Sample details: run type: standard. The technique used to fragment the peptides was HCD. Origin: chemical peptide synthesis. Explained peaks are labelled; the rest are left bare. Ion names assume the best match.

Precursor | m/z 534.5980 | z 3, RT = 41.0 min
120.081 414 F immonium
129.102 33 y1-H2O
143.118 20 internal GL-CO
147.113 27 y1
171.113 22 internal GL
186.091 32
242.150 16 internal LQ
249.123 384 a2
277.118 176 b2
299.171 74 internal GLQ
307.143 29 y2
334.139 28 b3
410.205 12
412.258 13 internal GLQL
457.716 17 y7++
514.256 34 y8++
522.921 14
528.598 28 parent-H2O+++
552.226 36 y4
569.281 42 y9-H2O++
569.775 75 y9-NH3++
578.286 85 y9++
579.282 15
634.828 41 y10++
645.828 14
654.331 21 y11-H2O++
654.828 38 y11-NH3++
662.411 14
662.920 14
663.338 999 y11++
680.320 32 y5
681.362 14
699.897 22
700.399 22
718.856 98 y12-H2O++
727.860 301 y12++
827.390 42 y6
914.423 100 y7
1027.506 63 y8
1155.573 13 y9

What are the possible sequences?
FEGLQLSFKNMC[Carbamidomethyl]K
Est. probability: 0.99
Runners-up: none